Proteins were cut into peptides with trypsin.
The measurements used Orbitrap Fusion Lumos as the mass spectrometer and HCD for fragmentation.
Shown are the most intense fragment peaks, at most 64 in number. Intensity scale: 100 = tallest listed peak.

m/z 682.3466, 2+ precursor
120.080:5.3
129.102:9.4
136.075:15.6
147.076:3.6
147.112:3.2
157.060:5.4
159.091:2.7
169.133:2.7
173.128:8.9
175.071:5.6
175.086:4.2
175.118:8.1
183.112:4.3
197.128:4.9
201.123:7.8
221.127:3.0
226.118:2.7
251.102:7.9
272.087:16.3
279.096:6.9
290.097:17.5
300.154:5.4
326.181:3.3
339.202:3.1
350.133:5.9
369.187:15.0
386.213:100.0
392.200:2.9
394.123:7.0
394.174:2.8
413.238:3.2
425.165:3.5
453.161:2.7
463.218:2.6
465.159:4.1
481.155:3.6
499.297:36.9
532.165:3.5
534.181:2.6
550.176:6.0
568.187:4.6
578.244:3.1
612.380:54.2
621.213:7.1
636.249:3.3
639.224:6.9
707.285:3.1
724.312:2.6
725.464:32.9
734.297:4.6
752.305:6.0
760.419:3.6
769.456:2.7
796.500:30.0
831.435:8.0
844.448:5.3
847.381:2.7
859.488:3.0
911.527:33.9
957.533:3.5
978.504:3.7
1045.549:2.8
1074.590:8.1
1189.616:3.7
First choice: SSDYDALLIPGGR
Reliability: 99%
Calculated monoisotopic mass: 1362.6779 Da; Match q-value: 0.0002; Order not fixed by the main ion series: P10-G12
Peaks accounted for: y1 175.118 | y4 386.213 | y5 499.297 | y6 612.380 | y7 725.464 | y8 796.500 | y9 911.527 | y10 1074.590 | y11 1189.616 | b2 175.071 | b3 290.097 | b4 453.161 | b5 568.187 | b6 639.224 | b7 752.305 | y4-NH3 369.187 | b2-H2O 157.060 | b3-H2O 272.087 | b5-H2O 550.176 | b6-H2O 621.213 | b7-H2O 734.297 | b8-H2O 847.381 | a2 147.076 | a4 425.165 | a7 724.312 | internal DY-CO 251.102 | internal DY 279.096 | internal DAL 300.154 | internal YDA 350.133 | internal DYD 394.123 | internal DALL 413.238 | internal YDAL 463.218 | internal DYDA 465.159 | internal SDYD 481.155 | Imm-Y 136.075